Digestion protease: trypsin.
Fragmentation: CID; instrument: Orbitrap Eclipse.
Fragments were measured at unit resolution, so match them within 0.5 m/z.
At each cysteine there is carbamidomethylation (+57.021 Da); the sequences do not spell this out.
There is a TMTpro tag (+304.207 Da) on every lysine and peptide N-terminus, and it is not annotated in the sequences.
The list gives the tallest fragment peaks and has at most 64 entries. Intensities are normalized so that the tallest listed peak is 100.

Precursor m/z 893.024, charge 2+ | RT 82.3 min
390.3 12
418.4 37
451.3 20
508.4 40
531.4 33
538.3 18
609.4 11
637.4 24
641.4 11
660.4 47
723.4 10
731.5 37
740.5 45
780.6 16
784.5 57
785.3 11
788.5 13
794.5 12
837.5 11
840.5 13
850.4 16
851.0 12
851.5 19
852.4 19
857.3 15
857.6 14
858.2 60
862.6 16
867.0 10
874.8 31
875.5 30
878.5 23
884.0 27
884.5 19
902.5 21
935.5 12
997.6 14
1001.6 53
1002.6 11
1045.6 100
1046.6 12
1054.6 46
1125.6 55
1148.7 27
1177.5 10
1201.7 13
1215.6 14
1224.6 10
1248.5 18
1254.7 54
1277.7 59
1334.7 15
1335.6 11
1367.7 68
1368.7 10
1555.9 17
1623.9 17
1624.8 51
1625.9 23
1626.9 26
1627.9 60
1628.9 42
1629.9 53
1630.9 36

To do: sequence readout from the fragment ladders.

The precursor ion at m/z 893.024 carries charge 2+, so its neutral mass is 1784.033 Da.

The y ladder begins at 19.018 (water plus a proton) and is read from the C-terminus:
y1 451.3: +432.3 = K(+304.21)
y2 508.4: +57.1 = G
y3 637.4: +129.0 = E
y4 784.5: +147.1 = F
y6 997.6: +213.1 = tentatively G + R, or N + V, order unknown
y7 1054.6: +57.0 = G
y8 1125.6: +71.0 = A
y9 1254.7: +129.1 = E
y10 1367.7: +113.0 = L/I
Between the last y ion and the whole peptide (MH+): 417.3 = L/I with the terminal +304.21

b series, read from the N-terminus, beginning at a proton (1.007):
b1 418.4: +417.4 = L/I with the terminal +304.21
b2 531.4: +113.0 = L/I
b3 660.4: +129.0 = E
b4 731.5: +71.1 = A
b5 788.5: +57.0 = G
b6 902.5: +114.0 = N
b7 1001.6: +99.1 = V
b8 1148.7: +147.1 = F
b9 1277.7: +129.0 = E
b10 1334.7: +57.0 = G
Beyond the last b ion, up to the whole peptide (MH+, less water): 432.3 = K(+304.21)

LIEAGNVFEGK is the matched peptide, and its calculated mass is 1784.033 Da. The ladders do not distinguish L from I.

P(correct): 99%
Identified fragments:
390.3	a1
418.4	b1
451.3	y1
508.4	y2
531.4	b2
637.4	y3
660.4	b3
731.5	b4
784.5	y4
785.3	y4 isotope
788.5	b5
884.0	precursor-H2O^2
902.5	b6
997.6	y6
1001.6	b7
1002.6	b7 isotope
1054.6	y7
1125.6	y8
1148.7	b8
1254.7	y9
1277.7	b9
1334.7	b10
1335.6	b10 isotope
1367.7	y10
1368.7	y10 isotope